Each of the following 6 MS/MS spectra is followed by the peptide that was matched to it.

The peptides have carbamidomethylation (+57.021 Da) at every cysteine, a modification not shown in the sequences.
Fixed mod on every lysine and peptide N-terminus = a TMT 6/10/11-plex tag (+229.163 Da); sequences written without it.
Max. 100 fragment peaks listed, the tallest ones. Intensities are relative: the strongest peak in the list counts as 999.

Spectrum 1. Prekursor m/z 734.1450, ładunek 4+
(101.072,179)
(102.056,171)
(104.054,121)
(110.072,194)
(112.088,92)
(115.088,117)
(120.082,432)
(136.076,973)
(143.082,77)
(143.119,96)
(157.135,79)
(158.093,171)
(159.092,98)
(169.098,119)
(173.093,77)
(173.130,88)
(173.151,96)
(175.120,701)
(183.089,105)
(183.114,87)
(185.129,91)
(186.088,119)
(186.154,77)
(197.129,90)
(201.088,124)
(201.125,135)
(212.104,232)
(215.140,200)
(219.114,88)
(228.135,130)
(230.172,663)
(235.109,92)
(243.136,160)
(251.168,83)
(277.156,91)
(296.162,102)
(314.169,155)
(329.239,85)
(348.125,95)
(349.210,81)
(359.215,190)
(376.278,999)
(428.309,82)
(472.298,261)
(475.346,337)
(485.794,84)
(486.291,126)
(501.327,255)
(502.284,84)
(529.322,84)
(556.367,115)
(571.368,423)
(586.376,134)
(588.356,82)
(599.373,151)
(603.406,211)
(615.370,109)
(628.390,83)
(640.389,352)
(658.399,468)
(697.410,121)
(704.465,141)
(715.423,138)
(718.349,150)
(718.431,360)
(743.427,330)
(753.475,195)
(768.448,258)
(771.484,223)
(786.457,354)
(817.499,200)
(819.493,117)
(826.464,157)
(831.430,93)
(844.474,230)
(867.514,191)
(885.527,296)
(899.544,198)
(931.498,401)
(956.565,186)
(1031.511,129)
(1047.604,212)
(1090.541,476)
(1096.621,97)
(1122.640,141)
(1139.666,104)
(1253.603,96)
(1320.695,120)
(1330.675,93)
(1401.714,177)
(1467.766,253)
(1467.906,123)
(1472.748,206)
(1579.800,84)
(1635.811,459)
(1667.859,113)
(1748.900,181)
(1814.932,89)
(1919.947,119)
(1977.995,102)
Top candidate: EIVSLNAGTALYAANVADSVEDGIRR
Confidence: 99%
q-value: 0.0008
Ions assigned: 136.08 is imm. Y, 175.12 is y1, 230.17 is intact tag, 658.40 is b4, 1635.81 is y15, 571.37 is b3, 931.50 is y8, 640.39 is b4-H2O, 885.53 is b6, 472.30 is b2, 501.33 is y4, 844.47 is y7, 771.48 is b5, 1472.75 is y14, 753.48 is b5-H2O, 867.51 is b6-H2O, 359.22 is b1, 956.57 is b7, 1748.90 is y16, 1401.71 is y13, 102.06 is imm. E, 158.09 is y1-NH3, 826.46 is y7-H2O, 1978.00 is y19, 1096.62 is b9-H2O, 1330.68 is y12, 112.09 is imm. R-NH3, 251.17 is y4(2+)

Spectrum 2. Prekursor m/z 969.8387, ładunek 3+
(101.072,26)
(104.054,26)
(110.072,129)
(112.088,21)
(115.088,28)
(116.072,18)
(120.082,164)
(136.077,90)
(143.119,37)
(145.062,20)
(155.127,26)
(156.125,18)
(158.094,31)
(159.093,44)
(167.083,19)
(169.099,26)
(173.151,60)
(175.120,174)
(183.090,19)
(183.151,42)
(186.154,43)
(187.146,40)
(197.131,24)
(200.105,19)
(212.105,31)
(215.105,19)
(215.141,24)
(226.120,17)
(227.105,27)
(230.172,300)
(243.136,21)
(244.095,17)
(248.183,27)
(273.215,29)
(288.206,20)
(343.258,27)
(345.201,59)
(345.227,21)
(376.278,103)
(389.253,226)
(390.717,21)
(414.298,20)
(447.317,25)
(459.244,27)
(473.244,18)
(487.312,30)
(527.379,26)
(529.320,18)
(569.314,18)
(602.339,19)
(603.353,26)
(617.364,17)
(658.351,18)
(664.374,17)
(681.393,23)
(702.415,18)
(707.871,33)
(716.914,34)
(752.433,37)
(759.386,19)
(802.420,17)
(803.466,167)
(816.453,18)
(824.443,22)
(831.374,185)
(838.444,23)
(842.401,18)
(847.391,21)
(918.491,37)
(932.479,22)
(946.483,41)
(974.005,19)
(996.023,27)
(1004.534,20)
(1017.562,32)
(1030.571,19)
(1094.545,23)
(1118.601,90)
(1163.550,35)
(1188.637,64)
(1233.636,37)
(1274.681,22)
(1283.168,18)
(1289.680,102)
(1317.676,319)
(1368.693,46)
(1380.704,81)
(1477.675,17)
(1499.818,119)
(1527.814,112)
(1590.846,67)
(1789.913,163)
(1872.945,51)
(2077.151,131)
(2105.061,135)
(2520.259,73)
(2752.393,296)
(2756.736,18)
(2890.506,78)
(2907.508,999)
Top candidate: DNQEDKEPLFDTVDTVVDTLR
Confidence: 99%
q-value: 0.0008
Ions assigned: 2907.51 is parent, 1317.68 is b7, 230.17 is intact tag, 389.25 is y3, 831.37 is b5, 175.12 is y1, 803.47 is y7, 120.08 is imm. F, 1789.91 is b11, 2105.06 is b14, 2077.15 is y16, 1499.82 is a9, 1527.81 is b9, 1289.68 is a7, 1118.60 is y10, 1380.70 is y12, 1590.85 is y14, 1188.64 is b6, 345.20 is b1, 1872.95 is b12-H2O, 1233.64 is y11, 918.49 is y8, 707.87 is b8(2+), 1017.56 is y9, 158.09 is y1-NH3, 459.24 is b2, 101.07 is imm. Q, 603.35 is y5, 1094.55 is b15-H2O(2+), 112.09 is imm. R-NH3, 288.21 is y2, 1030.57 is y16-NH3(2+), 602.34 is int EDK, 473.24 is int PLFD, 702.42 is y6

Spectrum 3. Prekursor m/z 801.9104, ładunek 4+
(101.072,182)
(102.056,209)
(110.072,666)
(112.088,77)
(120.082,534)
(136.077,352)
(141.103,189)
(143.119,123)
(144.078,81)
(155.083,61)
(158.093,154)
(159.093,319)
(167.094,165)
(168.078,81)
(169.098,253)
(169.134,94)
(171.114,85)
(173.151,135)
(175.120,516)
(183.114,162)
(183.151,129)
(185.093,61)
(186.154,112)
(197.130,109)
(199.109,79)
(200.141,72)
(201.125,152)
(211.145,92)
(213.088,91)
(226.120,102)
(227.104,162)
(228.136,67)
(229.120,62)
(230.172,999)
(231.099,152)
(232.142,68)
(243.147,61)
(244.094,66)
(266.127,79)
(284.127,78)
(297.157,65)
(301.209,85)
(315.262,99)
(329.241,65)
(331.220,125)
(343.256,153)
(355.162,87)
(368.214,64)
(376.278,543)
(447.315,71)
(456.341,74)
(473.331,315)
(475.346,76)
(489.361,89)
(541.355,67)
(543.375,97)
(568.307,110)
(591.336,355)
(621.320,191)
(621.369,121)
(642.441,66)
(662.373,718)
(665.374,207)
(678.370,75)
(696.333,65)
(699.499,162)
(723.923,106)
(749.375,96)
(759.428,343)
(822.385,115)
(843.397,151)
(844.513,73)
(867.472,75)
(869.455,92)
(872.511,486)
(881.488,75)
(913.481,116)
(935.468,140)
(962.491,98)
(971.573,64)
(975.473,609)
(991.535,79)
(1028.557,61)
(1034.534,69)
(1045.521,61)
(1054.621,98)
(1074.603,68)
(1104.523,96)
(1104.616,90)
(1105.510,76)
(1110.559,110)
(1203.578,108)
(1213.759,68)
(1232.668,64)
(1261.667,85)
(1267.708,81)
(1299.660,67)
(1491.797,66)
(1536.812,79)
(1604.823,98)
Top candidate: TPLEENLALGHSMNVTGTPAVFFTDGTR
Confidence: 90%
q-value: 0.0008
Ions assigned: 230.17 is intact tag, 110.07 is imm. H, 120.08 is imm. F, 175.12 is y1, 102.06 is imm. E, 158.09 is y1-NH3, 843.40 is y7, 331.22 is b1, 913.48 is b6, 1110.56 is y10, 1604.82 is b13-H2O, 1267.71 is b10, 266.13 is y5-H2O(2+), 112.09 is imm. R-NH3, 541.36 is b3, 1491.80 is b12, 696.33 is y6, 1045.52 is y20-H2O(2+)

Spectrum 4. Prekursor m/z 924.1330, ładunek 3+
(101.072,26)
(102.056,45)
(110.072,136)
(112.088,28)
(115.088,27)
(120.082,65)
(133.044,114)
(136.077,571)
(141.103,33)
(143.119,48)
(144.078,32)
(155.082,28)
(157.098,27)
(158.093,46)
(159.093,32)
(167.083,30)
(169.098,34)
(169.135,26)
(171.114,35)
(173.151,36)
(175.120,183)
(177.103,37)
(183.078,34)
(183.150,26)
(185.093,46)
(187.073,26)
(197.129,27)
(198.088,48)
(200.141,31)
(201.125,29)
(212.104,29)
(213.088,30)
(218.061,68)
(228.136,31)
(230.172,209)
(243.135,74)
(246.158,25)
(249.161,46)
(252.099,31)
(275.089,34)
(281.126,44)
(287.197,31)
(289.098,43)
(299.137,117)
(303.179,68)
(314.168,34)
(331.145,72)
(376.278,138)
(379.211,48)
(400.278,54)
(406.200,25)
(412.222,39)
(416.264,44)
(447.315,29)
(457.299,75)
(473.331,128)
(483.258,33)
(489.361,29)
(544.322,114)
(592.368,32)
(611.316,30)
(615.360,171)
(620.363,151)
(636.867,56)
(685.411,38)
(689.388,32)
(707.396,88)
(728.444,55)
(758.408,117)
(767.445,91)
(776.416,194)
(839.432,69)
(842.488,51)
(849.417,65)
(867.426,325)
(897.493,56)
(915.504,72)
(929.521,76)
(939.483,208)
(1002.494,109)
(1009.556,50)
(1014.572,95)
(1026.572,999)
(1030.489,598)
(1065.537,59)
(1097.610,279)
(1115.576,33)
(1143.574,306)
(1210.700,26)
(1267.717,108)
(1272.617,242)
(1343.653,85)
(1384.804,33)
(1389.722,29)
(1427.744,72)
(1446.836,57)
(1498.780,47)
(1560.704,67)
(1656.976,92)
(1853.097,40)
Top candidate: GLGYSCYIEACGLAPSNIAGALGAR
Confidence: 99%
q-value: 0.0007
Ions assigned: 1026.57 is y11, 1030.49 is b7, 136.08 is imm. Y, 867.43 is b6, 1143.57 is b8, 1097.61 is y12, 1272.62 is b9, 230.17 is intact tag, 175.12 is y1, 615.36 is y7, 620.36 is b4, 299.14 is int PSN, 544.32 is y6, 133.04 is imm. C(cam), 1002.49 is a7, 1267.72 is y14, 707.40 is b5, 1343.65 is b10, 929.52 is y10, 457.30 is b3, 243.14 is int IE, 331.15 is int CGL, 1427.74 is y15, 839.43 is a6, 218.06 is int CG, 303.18 is y3, 1560.70 is b12, 849.42 is b6-H2O, 728.44 is y8, 400.28 is b2, 842.49 is y9, 1009.56 is y11-NH3, 143.12 is int LG-CO, 1498.78 is y16, 185.09 is int PS, 158.09 is y1-NH3, 102.06 is imm. E, 281.13 is int PSN-H2O, 416.26 is y4, 289.10 is int ACG, 412.22 is int PSNI, 171.11 is int LG, 169.10 is int AP, 141.10 is int AP-CO, 483.26 is int PSNIA, 1115.58 is a8, 592.37 is a4, 689.39 is b5-H2O, 228.14 is int NI, 200.14 is int NI-CO, 167.08 is int PS-H2O, 112.09 is imm. R-NH3, 157.10 is int PS-CO, 1210.70 is y13, 406.20 is int YIE, 246.16 is y2

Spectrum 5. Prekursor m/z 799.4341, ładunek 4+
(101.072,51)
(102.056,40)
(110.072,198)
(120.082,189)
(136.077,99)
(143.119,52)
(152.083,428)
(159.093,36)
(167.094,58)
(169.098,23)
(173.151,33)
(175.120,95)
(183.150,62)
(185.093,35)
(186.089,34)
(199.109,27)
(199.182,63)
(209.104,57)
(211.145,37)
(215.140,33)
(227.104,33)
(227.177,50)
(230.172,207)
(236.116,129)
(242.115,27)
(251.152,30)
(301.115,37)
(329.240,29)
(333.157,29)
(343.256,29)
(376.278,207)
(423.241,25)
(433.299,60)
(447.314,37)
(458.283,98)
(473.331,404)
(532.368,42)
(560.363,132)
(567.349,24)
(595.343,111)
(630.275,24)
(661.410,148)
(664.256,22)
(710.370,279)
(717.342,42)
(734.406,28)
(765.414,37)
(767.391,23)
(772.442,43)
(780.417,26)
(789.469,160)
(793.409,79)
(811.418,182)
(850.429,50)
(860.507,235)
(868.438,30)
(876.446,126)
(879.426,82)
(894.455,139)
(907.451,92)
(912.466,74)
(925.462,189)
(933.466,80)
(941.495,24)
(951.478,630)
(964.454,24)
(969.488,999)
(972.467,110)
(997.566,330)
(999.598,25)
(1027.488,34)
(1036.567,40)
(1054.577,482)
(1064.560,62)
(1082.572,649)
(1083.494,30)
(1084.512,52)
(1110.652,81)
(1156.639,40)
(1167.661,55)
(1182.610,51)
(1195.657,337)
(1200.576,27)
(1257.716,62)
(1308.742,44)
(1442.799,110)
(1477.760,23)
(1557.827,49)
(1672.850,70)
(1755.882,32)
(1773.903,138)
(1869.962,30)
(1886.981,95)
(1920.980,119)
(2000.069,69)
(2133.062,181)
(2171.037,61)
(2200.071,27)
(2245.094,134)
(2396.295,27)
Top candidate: LDHDTTGLLLLTDDGQFIHAQTSPK
Confidence: 99%
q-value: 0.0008
Ions assigned: 969.49 is b7, 1082.57 is b8, 1054.58 is a8, 473.33 is y2, 1195.66 is b9, 997.57 is y7, 710.37 is b4, 860.51 is y6, 230.17 is intact tag, 376.28 is y1, 110.07 is imm. H, 120.08 is imm. F, 811.42 is b5, 789.47 is y5, 661.41 is y4, 894.46 is b6-H2O, 1773.90 is y14, 560.36 is y3, 1920.98 is b16-NH3, 595.34 is b3, 1442.80 is y11, 458.28 is b2, 1886.98 is y15, 1110.65 is y8, 793.41 is b5-H2O, 912.47 is b6, 1672.85 is y13, 2000.07 is y16, 199.18 is int LL-CO, 1064.56 is b8-H2O, 1257.72 is y9, 209.10 is int HA, 1167.66 is a9, 101.07 is imm. Q, 227.18 is int LL, 1557.83 is y12, 1308.74 is b10, 772.44 is y5-NH3, 301.12 is int DGQ, 185.09 is int SP, 186.09 is int GQ, 215.14 is int LT, 1755.88 is y14-H2O, 251.15 is int IH, 1869.96 is y15-NH3, 343.26 is b1, 333.16 is int GQF, 567.35 is a3, 941.50 is a7

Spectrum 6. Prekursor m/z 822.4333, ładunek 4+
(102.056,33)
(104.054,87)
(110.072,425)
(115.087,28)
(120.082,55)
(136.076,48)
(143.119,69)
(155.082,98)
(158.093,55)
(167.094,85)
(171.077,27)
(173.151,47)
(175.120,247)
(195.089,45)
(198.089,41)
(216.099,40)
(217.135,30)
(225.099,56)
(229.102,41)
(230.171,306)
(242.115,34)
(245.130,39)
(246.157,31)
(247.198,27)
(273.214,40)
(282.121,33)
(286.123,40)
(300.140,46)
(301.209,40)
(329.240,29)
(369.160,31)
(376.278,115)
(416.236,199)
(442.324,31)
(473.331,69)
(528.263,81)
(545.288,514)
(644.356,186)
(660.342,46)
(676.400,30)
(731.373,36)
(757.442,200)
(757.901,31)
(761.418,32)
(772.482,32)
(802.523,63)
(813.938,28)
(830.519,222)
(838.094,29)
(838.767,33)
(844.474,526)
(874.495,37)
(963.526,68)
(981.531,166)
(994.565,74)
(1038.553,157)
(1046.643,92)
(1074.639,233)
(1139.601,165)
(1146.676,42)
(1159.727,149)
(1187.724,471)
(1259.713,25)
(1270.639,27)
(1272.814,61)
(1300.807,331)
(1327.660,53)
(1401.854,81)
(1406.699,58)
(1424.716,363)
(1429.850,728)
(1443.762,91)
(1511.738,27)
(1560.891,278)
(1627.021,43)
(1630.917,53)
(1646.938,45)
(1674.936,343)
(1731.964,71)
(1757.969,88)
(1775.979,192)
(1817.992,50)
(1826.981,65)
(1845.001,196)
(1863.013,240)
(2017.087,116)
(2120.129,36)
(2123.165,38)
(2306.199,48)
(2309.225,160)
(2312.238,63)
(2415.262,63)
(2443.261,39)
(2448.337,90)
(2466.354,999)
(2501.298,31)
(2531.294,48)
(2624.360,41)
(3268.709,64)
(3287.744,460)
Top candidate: ADGKPFLLEMNTSPGMTGHSLVPMAAR
Confidence: 99%
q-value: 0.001
Ions assigned: 1429.85 is b9, 844.47 is y8, 545.29 is y5, 1187.72 is b7, 110.07 is imm. H, 1424.72 is y14, 1674.94 is b11, 1300.81 is b8, 230.17 is intact tag, 1560.89 is b10, 175.12 is y1, 1863.01 is b13, 1074.64 is b6, 830.52 is b4, 757.44 is y7, 416.24 is b2, 1845.00 is b13-H2O, 1775.98 is b12, 644.36 is y6, 981.53 is y9, 1139.60 is y11, 1038.55 is y10, 1159.73 is a7, 2017.09 is b15, 155.08 is int PG, 1046.64 is a6, 1757.97 is b12-H2O, 104.05 is imm. M, 167.09 is int GH-CO, 1401.85 is a9, 528.26 is y5-NH3, 963.53 is y9-H2O, 802.52 is a4, 2415.26 is a19, 1272.81 is a8, 1406.70 is y14-H2O, 225.10 is int HS, 158.09 is y1-NH3, 120.08 is imm. F, 1327.66 is y13, 2306.20 is b18, 300.14 is int PMA, 195.09 is int GH, 1646.94 is a11, 229.10 is int PM, 198.09 is int NT-H2O, 301.21 is b1, 286.12 is int PGM, 273.21 is a1, 216.10 is int NT, 245.13 is int PF, 2443.26 is b19, 242.12 is int SPG, 282.12 is int GHS, 102.06 is imm. E, 246.16 is y2, 217.14 is int PF-CO, 1511.74 is y15, 1270.64 is y12

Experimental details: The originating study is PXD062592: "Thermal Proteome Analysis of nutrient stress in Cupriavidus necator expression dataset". The biological source of the sample is Cupriavidus necator H16. Proteins were subjected to digestion with trypsin. Instrument: Q Exactive. Multiply charged fragments may be listed at their singly charged m/z, since the data were charge-deconvoluted.